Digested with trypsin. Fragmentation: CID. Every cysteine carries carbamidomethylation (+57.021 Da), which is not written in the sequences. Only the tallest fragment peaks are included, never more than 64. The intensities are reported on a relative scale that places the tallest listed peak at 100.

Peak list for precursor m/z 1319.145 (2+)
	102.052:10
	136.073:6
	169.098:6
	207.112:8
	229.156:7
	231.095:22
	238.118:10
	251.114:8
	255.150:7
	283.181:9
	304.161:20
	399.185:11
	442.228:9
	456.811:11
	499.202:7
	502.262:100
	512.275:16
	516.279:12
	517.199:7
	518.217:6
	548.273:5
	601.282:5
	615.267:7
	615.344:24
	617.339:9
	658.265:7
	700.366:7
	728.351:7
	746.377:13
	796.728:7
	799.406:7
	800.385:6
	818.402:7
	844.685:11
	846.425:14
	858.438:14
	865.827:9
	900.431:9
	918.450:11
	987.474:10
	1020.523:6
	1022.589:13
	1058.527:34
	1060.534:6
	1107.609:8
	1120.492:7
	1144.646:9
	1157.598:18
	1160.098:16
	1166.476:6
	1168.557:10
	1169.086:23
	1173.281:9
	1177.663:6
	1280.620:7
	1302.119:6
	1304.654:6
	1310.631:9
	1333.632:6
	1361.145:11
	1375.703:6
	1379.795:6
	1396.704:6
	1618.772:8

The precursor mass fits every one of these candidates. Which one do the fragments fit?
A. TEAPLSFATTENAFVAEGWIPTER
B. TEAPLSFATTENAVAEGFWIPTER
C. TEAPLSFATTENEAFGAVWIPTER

A
b and y ions matched in the spectrum: 16 for A, 12 for B and 10 for C.

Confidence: very strong, 99%
Assignments:
169.098  internal-AP
231.095  b(2)
304.161  y(2)
399.185  b(4)
502.262  y(4)
512.275  b(5)
516.279  internal-PLSFA
615.344  y(5)
728.351  b(7)-18
746.377  b(7)
799.406  b(8)-18
858.438  y(7)
900.431  b(9)-18
918.450  b(9)
987.474  y(8)
1058.527  y(9)
1157.598  y(10)
1304.654  y(11)
1310.631  parent-17^2+
1333.632  b(13)
1375.703  y(12)
1618.772  y(14)